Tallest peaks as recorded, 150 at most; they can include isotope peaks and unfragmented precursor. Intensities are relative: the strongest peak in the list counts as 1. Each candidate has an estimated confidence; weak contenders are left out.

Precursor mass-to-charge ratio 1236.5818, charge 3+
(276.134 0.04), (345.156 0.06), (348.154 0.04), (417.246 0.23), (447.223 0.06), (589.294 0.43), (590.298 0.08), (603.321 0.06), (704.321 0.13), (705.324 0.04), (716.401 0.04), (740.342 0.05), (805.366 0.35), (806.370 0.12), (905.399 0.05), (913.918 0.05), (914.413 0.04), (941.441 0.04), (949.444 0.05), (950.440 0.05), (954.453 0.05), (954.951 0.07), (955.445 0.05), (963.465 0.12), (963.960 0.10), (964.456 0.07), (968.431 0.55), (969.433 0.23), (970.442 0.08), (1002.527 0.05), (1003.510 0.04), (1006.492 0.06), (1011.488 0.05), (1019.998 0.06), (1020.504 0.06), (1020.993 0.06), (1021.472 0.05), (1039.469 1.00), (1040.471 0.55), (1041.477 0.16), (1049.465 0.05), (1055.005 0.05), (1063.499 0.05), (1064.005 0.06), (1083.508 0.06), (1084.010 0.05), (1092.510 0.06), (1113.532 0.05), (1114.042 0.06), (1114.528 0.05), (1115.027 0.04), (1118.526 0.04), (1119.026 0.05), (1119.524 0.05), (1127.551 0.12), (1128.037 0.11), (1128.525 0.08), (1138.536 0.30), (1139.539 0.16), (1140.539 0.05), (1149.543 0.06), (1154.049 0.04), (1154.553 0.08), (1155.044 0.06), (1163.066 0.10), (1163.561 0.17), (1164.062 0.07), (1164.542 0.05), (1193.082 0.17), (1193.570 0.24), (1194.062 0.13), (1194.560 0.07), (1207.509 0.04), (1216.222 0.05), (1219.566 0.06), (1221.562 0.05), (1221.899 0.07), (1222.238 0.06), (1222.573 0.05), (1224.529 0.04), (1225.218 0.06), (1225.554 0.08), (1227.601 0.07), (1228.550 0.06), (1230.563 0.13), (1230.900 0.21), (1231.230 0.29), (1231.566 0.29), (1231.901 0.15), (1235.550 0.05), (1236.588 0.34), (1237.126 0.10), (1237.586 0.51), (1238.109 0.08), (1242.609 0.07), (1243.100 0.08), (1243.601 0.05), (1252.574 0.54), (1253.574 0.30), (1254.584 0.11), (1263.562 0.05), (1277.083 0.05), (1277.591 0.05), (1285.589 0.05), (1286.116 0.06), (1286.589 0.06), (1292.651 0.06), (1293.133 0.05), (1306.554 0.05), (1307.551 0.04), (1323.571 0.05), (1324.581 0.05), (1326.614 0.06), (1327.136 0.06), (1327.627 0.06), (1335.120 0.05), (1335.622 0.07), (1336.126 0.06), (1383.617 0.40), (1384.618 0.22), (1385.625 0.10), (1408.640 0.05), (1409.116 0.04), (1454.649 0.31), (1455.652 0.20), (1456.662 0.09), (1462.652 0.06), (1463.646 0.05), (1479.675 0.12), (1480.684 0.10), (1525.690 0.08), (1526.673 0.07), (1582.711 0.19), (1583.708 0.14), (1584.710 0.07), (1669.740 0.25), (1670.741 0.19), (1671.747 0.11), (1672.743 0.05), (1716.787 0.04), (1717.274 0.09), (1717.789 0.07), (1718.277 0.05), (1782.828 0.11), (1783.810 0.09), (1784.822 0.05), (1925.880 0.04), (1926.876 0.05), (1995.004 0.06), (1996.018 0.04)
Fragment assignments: [(417.246, "y3"), (589.294, "y5"), (704.321, "y6"), (805.366, "y7"), (968.431, "y8"), (1039.469, "y9"), (1138.536, "y10"), (1252.574, "y11"), (1383.617, "y12"), (1454.649, "y13"), (1525.690, "y14"), (1582.711, "y15"), (1669.740, "y16"), (1782.828, "y17"), (941.441, "y18 2+"), (1193.082, "y22 2+"), (1242.609, "y23 2+"), (1716.787, "y32 2+"), (276.134, "b2"), (1224.529, "b11"), (1323.571, "b12"), (1479.675, "b13"), (740.342, "b13 2+"), (913.918, "b16 2+"), (1925.880, "b17"), (963.465, "b17 2+"), (1019.998, "b18 2+"), (1063.499, "b19 2+"), (1127.551, "b21 2+"), (1163.066, "b22 2+"), (1285.589, "b24 2+"), (1335.120, "b25 2+"), (1021.472, "y9-H2O"), (1207.509, "b11-NH3"), (1306.554, "b12-NH3"), (1462.652, "b13-NH3"), (905.399, "b16-NH3 2+"), (954.453, "b17-H2O 2+"), (954.951, "b17-NH3 2+"), (1011.488, "b18-NH3 2+"), (1055.005, "b19-NH3 2+"), (1083.508, "b20-NH3 2+"), (1118.526, "b21-H2O 2+"), (1154.049, "b22-H2O 2+"), (1154.553, "b22-NH3 2+"), (1219.566, "b23-H2O 2+"), (1277.083, "b24-NH3 2+"), (1326.614, "b25-NH3 2+"), (1230.563, "p-H2O 3+"), (345.156, "int. MNV"), (348.154, "int. PSY"), (447.223, "int. PSYV"), (590.298, "y5 isotope"), (705.324, "y6 isotope"), (806.370, "y7 isotope"), (914.413, "b16 2+ isotope"), (955.445, "b17-NH3 2+ isotope"), (963.960, "b17 2+ isotope"), (964.456, "b17 2+ 2nd isotope"), (969.433, "y8 isotope"), (970.442, "y8 2nd isotope"), (1020.504, "b18 2+ isotope"), (1040.471, "y9 isotope"), (1041.477, "y9 2nd isotope"), (1064.005, "b19 2+ isotope"), (1084.010, "b20-NH3 2+ isotope"), (1119.026, "b21-H2O 2+ isotope"), (1119.524, "b21-H2O 2+ 2nd isotope"), (1139.539, "y10 isotope"), (1140.539, "y10 2nd isotope"), (1163.561, "b22 2+ isotope"), (1164.062, "b22 2+ 2nd isotope"), (1230.900, "p-H2O 3+ isotope"), (1231.230, "p-H2O 3+ 2nd isotope"), (1231.566, "p-H2O 3+ 3rd isotope"), (1253.574, "y11 isotope"), (1254.584, "y11 2nd isotope"), (1277.591, "b24-NH3 2+ isotope"), (1307.551, "b12-NH3 isotope"), (1324.581, "b12 isotope"), (1335.622, "b25 2+ isotope"), (1336.126, "b25 2+ 2nd isotope"), (1384.618, "y12 isotope"), (1385.625, "y12 2nd isotope"), (1455.652, "y13 isotope"), (1456.662, "y13 2nd isotope"), (1463.646, "b13-NH3 isotope"), (1480.684, "b13 isotope"), (1583.708, "y15 isotope"), (1584.710, "y15 2nd isotope"), (1670.741, "y16 isotope"), (1671.747, "y16 2nd isotope"), (1672.743, "y16 3rd isotope"), (1926.876, "b17 isotope")]
Putative peptide: QFCQT(-18.01)VGYP(+15.99)CVVRPSYVLSGAAMNVAYTDGDLER (prob. 0.40); or another sequence or form (prob. 0.60)

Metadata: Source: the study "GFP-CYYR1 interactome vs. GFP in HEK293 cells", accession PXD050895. Source species: Homo sapiens. Sample conditions: strain: HEK293; material: cell lysate; extract: GFP-Trap affinity pull-down. The proteins had been digested by trypsin. Mass spectrometer: Q Exactive HF-X. Fragmentation method: HCD.